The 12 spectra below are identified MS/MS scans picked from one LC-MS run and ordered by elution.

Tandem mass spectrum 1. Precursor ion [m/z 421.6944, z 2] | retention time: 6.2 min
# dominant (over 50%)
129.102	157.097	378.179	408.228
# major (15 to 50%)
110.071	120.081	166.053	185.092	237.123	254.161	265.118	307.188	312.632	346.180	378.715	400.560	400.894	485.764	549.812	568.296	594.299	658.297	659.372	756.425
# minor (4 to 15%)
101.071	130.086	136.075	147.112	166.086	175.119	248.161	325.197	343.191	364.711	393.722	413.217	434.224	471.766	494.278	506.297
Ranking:
1) SPGGAHGM(ox)L [highly likely]
Precursor error: -1.2 ppm
Source protein: AT-rich interactive domain-containing protein 3A (ARID3A, Q99856)
Taxon: Homo sapiens
Fragment annotation: immonium H at 110.071, a(2) at 157.097, b(2) at 185.092, y(8)-CH4SO++ at 346.180, y(8)++ at 378.179, y(7)-CH4SO at 594.299, y(7) at 658.297

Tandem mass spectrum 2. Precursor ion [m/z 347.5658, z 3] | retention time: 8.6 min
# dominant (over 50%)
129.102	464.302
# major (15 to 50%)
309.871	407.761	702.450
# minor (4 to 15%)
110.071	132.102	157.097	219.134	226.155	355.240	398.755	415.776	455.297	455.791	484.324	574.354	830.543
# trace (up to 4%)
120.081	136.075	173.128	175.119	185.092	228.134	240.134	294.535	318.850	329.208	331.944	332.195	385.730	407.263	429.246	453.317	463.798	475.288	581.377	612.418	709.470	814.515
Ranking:
1) IPKKVQKSL [almost certain]
Precursor error: +0.2 ppm
Source protein: Transmembrane protein 214 (TMEM214, Q6NUQ4)
Taxon: Homo sapiens
Fragment annotation: y(1) at 132.102, y(2) at 219.134, internal-PK at 226.155, internal-VQ at 228.134, y(8)+++ at 309.871, y(7)-NH3++ at 407.263, y(7)++ at 415.776, internal-PKKV at 453.317, b(8)++ at 455.297, y(8)-NH3++ at 455.791, y(8)++ at 464.302, y(4) at 475.288, internal-KKVQ at 484.324, y(5) at 574.354, internal-PKKVQ at 581.377, y(6) at 702.450, internal-PKKVQK at 709.470, y(7) at 830.543

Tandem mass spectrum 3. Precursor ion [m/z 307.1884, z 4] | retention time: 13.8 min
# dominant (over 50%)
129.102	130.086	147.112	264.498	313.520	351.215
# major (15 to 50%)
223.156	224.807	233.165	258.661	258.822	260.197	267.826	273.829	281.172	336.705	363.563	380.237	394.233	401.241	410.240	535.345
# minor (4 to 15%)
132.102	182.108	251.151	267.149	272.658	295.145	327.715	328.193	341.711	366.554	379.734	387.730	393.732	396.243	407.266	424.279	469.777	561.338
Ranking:
1) HIRHKFFLK [almost certain]
Precursor error: +0.1 ppm
Source protein: 5'-3' exoribonuclease 1 (XRN1, Q8IZH2)
Taxon: Homo sapiens
Fragment annotation: y(1)-H2O at 129.102, y(1)-NH3 at 130.086, y(1) at 147.112, b(4)+++ at 182.108, a(2) at 223.156, b(5)+++ at 224.807, b(2) at 251.151, y(2) at 260.197, b(4)++ at 272.658, b(6)+++ at 273.829, b(5)-NH3++ at 328.193, b(5)++ at 336.705, y(8)+++ at 363.563, y(3) at 407.266, b(6)++ at 410.240, internal-IRHK at 535.345

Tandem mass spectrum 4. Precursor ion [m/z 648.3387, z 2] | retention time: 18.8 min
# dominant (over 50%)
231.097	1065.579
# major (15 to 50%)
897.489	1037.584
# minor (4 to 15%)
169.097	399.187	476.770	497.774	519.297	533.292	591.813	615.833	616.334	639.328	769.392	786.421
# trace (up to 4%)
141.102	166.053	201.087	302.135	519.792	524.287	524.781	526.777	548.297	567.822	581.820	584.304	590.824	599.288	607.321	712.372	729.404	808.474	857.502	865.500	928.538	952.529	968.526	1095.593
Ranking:
1) (ac)-ASGNARIGKPAPD [almost certain]
Precursor error: -0.1 ppm
Source protein: Peroxiredoxin-2 (PRDX2, P32119)
Taxon: Homo sapiens
Fragment annotation: internal-PA-CO at 141.102, internal-PA at 169.097, b(2) at 201.087, y(2) at 231.097, y(3) at 302.135, y(4) at 399.187, b(10)++ at 497.774, y(10)++ at 519.792, b(11)-H2O++ at 524.287, b(11)-NH3++ at 524.781, b(11)++ at 533.292, y(11)++ at 548.297, b(12)++ at 581.820, y(6) at 584.304, y(12)++ at 591.813, b(6) at 599.288, p-H2O++ at 639.328, b(7) at 712.372, b(8) at 769.392, b(9) at 897.489, a(11) at 1037.584, b(11) at 1065.579, y(11) at 1095.593

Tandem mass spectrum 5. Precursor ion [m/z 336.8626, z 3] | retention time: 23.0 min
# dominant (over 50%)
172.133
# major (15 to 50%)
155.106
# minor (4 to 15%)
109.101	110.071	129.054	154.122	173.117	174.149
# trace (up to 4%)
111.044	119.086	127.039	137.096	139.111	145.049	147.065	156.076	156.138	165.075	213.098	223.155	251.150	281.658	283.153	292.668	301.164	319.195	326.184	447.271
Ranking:
1) HLPVHVIGH [highly likely]
Precursor error: -0.5 ppm
Source protein: Rotatin (RTTN, Q86VV8)
Taxon: Homo sapiens
Fragment annotation: immonium H at 110.071, y(1) at 156.076, y(2) at 213.098, a(2) at 223.155, b(2) at 251.150, y(5)++ at 281.658, b(5)++ at 292.668, y(3) at 326.184, b(4) at 447.271

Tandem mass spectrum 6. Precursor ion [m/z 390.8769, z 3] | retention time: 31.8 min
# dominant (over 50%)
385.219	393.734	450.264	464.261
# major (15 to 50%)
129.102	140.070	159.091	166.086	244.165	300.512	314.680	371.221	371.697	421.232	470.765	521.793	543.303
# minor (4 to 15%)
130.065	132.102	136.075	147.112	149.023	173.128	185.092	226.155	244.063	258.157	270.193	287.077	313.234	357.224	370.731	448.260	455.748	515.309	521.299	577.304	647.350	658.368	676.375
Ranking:
1) ETVVRYEKF [highly likely]
Precursor error: +0.7 ppm
Source protein: Exportin-T (XPOT, O43592)
Taxon: Homo sapiens
Fragment annotation: immonium Y at 136.075, y(1) at 166.086, y(5)++ at 371.697, y(6)++ at 421.232, y(7)++ at 470.765

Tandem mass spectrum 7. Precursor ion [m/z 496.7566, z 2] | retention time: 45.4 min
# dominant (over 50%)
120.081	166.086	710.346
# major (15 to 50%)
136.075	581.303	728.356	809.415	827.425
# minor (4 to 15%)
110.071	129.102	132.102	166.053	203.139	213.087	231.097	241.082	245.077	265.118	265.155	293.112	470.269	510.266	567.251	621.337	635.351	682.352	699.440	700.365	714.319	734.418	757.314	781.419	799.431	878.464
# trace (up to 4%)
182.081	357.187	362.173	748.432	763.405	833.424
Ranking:
1) EEIRAEVF [almost certain]
Precursor error: +1.2 ppm
Source protein: Mitotic checkpoint serine/threonine-protein kinase BUB1 beta (BUB1B, O60566)
Taxon: Homo sapiens
Fragment annotation: immonium F at 120.081, y(1) at 166.086, a(2) at 231.097, b(2)-H2O at 241.082, y(2) at 265.155, internal-RAE at 357.187, internal-EIRA at 470.269, b(4)-H2O at 510.266, b(5)-H2O at 581.303, y(5) at 621.337, a(6) at 700.365, b(6)-H2O at 710.346, b(6) at 728.356, y(6) at 734.418, a(7) at 799.431, b(7)-H2O at 809.415, b(7) at 827.425

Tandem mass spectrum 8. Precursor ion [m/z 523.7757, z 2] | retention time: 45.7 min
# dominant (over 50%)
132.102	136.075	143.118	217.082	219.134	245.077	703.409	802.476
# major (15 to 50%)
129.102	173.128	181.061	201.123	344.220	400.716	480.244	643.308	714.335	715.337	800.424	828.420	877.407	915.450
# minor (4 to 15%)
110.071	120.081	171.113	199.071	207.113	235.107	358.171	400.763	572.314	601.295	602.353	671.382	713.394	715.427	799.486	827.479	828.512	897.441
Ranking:
1) DEVTRNLSL [almost certain]
Precursor error: -3.4 ppm
Source protein: [Pyruvate dehydrogenase [acetyl-transferring]]-phosphatase 2, mitochondrial (PDP2, Q9P2J9)
Taxon: Homo sapiens
Fragment annotation: y(1) at 132.102, y(2)-H2O at 201.123, a(2) at 217.082, y(2) at 219.134, b(2) at 245.077, b(6)++ at 358.171, b(5) at 601.295, y(6) at 703.409, b(6) at 715.337, a(7) at 800.424, y(7) at 802.476, b(7) at 828.420, b(8)-H2O at 897.441, b(8) at 915.450

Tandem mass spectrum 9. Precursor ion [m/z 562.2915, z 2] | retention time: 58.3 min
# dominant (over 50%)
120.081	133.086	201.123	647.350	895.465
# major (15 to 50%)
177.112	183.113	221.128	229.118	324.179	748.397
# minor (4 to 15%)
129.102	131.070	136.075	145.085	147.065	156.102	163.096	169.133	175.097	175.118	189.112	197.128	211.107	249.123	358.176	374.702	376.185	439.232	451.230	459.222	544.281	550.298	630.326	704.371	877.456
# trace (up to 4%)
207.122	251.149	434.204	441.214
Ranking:
1) EVFTPVFER [almost certain]
Precursor error: -2.2 ppm
Source protein: DnaJ homolog subfamily C member 2 (DNAJC2, Q99543)
Taxon: Homo sapiens
Fragment annotation: immonium F at 120.081, internal-PV-CO at 169.133, y(1) at 175.118, internal-PV at 197.128, a(2) at 201.123, b(2)-H2O at 211.107, internal-FT-CO at 221.128, b(2) at 229.118, internal-FT at 249.123, y(5)++ at 324.179, b(3)-H2O at 358.176, y(6)++ at 374.702, b(3) at 376.185, y(3)-NH3 at 434.204, y(7)-H2O++ at 439.232, y(3) at 451.230, b(4)-H2O at 459.222, y(4) at 550.298, y(5)-NH3 at 630.326, y(5) at 647.350, y(6) at 748.397, y(7)-H2O at 877.456, y(7) at 895.465

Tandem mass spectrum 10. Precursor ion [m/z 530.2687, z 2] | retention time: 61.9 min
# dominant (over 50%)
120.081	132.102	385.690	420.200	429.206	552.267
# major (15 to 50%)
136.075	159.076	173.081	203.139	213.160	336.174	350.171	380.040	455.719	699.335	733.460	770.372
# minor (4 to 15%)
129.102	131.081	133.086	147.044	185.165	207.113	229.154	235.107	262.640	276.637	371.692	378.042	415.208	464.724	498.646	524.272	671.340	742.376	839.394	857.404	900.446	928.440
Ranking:
1) (pyro)-QRFHFASAL [highly likely]
Precursor error: -6.5 ppm
Source protein: Endoplasmic reticulum transmembrane helix translocase (ATP13A1, Q9HD20)
Taxon: Homo sapiens
Fragment annotation: immonium F at 120.081, internal-AS-CO at 131.081, y(1) at 132.102, internal-AS at 159.076, y(2) at 203.139, b(4)++ at 276.637, b(5)++ at 350.171, b(6)++ at 385.690, b(3) at 415.208, b(7)-H2O++ at 420.200, b(7)++ at 429.206, b(8)-H2O++ at 455.719, b(8)++ at 464.724, a(4) at 524.272, b(4) at 552.267, a(5) at 671.340, b(5) at 699.335, a(6) at 742.376, b(6) at 770.372, b(7)-H2O at 839.394, b(7) at 857.404, a(8) at 900.446, b(8) at 928.440

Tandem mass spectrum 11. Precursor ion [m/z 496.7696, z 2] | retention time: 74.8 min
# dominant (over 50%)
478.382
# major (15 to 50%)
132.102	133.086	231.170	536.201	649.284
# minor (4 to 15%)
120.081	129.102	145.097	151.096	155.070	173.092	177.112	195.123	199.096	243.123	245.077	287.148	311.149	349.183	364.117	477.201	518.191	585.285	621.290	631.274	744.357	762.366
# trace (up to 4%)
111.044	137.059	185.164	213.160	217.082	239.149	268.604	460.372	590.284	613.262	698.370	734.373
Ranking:
1) TASEM(ox)ILVL [almost certain]
Precursor error: -1.3 ppm
Source protein: Serine/threonine-protein kinase 17A (STK17A, Q9UEE5)
Taxon: Homo sapiens
Fragment annotation: y(1) at 132.102, a(2) at 145.097, b(2) at 173.092, y(2)-H2O at 213.160, y(2) at 231.170, internal-SEM(ox) at 364.117, internal-SEM(ox)I at 477.201, b(5)-H2O at 518.191, b(5) at 536.201, b(6)-CH4SO at 585.285, a(6) at 621.290, b(6)-H2O at 631.274, b(6) at 649.284, b(7)-CH4SO at 698.370, a(7) at 734.373, b(7)-H2O at 744.357, b(7) at 762.366

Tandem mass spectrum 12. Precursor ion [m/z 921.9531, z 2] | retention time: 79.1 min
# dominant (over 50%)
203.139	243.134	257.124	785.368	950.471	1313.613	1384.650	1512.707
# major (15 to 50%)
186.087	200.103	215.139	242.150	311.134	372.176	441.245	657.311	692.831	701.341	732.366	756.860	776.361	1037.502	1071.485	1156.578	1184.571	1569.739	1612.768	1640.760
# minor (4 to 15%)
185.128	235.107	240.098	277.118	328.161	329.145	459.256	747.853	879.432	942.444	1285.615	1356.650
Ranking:
1) LEEFGRFASFEAQGALA [almost certain]
Precursor error: -1.7 ppm
Source protein: HLA class II histocompatibility antigen, DR alpha chain (HLA-DRA, P01903)
Taxon: Homo sapiens
Fragment annotation: y(2)-H2O at 185.128, internal-QG at 186.087, internal-AQ at 200.103, y(2) at 203.139, a(2) at 215.139, internal-SF at 235.107, internal-GAL at 242.150, b(2) at 243.134, internal-AQG at 257.124, internal-EF at 277.118, internal-EAQ-H2O at 311.134, internal-AQGA at 328.161, internal-EAQ at 329.145, b(3) at 372.176, y(5) at 459.256, b(11)++ at 657.311, b(12)++ at 692.831, b(6) at 732.366, b(13)-H2O++ at 747.853, b(13)++ at 756.860, b(14)-H2O++ at 776.361, b(14)++ at 785.368, b(7) at 879.432, b(8) at 950.471, b(9) at 1037.502, a(10) at 1156.578, b(10) at 1184.571, a(11) at 1285.615, b(11) at 1313.613, a(12) at 1356.650, b(12) at 1384.650, b(13) at 1512.707, b(14) at 1569.739, a(15) at 1612.768, b(15) at 1640.760

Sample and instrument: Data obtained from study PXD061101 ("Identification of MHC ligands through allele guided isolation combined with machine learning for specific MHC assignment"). Species of origin: Homo sapiens. Sample conditions: strain: LP-1; material: cell line MHC class I immunopeptides; extract: 50% acetonitrile C18 elution. Peptides analyzed as is, no protease digest. The measurements used Q Exactive as the mass spectrometer and HCD for fragmentation.